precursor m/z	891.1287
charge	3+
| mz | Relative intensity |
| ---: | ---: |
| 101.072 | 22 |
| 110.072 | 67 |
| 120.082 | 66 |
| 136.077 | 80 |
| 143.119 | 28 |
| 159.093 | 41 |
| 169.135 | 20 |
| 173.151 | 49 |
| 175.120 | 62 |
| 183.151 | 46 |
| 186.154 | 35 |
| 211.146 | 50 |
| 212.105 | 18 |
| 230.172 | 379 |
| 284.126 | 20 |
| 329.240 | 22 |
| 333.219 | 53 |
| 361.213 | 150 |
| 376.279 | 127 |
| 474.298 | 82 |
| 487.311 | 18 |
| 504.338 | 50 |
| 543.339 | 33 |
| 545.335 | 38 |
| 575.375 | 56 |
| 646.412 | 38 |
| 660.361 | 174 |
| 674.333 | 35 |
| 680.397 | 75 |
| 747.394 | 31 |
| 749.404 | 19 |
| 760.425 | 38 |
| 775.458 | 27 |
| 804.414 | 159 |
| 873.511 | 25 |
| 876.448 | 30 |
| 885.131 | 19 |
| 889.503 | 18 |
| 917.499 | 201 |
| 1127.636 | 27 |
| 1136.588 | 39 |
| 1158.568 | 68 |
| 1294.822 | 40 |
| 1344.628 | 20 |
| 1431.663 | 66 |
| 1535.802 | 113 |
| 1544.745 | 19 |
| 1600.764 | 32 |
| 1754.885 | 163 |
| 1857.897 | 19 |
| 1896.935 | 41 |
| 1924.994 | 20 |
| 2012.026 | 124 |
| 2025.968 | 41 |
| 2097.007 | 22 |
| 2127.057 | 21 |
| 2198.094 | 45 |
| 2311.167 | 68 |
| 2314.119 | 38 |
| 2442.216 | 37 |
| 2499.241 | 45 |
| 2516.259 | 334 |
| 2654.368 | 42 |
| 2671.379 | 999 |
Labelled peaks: parent (2671.379), cleaved tag (230.172), b(7) (917.499), b(4) (660.361), y(14) (1754.885), b(6) (804.414), b(1) (361.213), y(1) (376.279), y(17) (2012.026), b(13) (1535.802), b(2) (474.298), y(20) (2311.167), y(11) (1431.663), y(3) (575.375), a(1) (333.219), internal LP (211.146), y(2) (504.338), internal LP-CO (183.151), y(19) (2198.094), b(17) (2025.968), b(16) (1896.935), y(8) (1136.588), b(3) (545.335), y(4) (646.412), b(5) (747.394), b(9) (1127.636), y(5) (775.458), immonium Q (101.072), b(18) (2097.007), y(18) (2127.057), y(10) (1344.628), y(16) (1924.994), parent-H2O(3+) (885.131), y(12) (1544.745), y(2)-NH3 (487.311), a(7) (889.503)
Candidate sequences: {"(+229.16)-MLADSGLPIISADTMEEAAQK(+229.16) + a sodium ion in place of a proton (+21.982 Da) (site open)": 0.90}
Protein's organism: Cupriavidus necator

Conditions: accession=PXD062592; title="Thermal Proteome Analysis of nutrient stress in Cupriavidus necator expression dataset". Biological source: Cupriavidus necator H16. The study examines how Cupriavidus necator H16 responds to nitrogen limitation, which induces PHA bioplastic production. Cells were grown 48 h in minimal gluconate medium with full or limited ammonium. They were compared by expression proteomics and by TMT-labelled thermal proteome profiling of intact cells across a heat gradient. Sample details: strain: H16; material: cells. The proteins underwent trypsin digestion. Instrument for these spectra: Q Exactive. Fragment peaks have been charge-reduced to 1+ wherever their charge could be determined.